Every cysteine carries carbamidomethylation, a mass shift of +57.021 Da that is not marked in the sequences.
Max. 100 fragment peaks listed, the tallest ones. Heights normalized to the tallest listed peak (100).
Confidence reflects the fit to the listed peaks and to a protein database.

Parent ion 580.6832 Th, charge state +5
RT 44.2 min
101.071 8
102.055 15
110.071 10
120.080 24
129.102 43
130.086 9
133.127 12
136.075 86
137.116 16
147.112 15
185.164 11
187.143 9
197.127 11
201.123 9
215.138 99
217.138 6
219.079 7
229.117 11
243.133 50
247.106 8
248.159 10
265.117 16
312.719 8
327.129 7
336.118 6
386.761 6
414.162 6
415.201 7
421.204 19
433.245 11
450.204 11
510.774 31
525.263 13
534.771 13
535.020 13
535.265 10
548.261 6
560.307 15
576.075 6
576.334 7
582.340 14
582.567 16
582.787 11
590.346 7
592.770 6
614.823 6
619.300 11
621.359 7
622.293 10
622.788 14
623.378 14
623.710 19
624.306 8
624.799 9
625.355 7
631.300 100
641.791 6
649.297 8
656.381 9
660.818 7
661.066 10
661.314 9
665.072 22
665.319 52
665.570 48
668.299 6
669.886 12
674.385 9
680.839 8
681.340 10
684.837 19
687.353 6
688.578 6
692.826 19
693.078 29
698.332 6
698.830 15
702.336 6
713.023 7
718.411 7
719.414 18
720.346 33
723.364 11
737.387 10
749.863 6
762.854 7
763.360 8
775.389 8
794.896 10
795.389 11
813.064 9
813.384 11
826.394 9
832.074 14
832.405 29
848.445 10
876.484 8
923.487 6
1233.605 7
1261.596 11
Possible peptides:
#1 LEYGDNAEKYKDLVPDNSKTADNATK: secure
Error: -3.0 ppm | Explained intensity: 46% | Bonds covered: 17 of 25 | Protein match: RNA transcription, translation and transport factor protein (RTRAF, Q9Y224) | Position in protein: 90-115 | Species: Homo sapiens | Neutral mass: 2898.380 Da | Residues the ladder does not order: L1-E2, D5-A7, E8-K11, N17-S18, N23-A24
Peak annotations:
102.06,Imm-E
129.10,y1-H2O
130.09,y1-NH3
136.08,Imm-Y
147.11,y1
215.14,a2
243.13,b2
248.16,y2
327.13,internal PDN
336.12,internal YGD
414.16,internal PDNS
421.20,y12^3
433.25,y4
525.26,y10^2
548.26,y5
582.79,y11^2
619.30,y6
622.29,y12-H2O^2
622.79,y12-NH3^2
631.30,y12^2
680.84,y13^2
681.34,y13^2 iso1
702.34,y7-H2O
713.02,y19^3
720.35,y7
737.39,y14^2
794.90,y15^2
813.06,y22^3
832.07,y23^3
832.41,y23^3 iso1
848.45,y8
1261.60,y12

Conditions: Source species: Homo sapiens. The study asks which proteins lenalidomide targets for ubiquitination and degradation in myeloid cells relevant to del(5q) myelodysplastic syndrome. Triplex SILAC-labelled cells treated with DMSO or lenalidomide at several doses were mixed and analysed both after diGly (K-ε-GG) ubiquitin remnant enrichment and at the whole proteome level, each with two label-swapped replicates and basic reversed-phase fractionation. Recorded for this sample: extract: whole proteome; method: triplex SILAC (light/medium/heavy), basic reversed-phase fractionation, Q Exactive; silac mix: light lenalidomide 1 uM, medium lenalidomide 10 uM, heavy DMSO; fraction: 22. Enzyme used for proteolysis: trypsin. MS2 fragmentation method: HCD.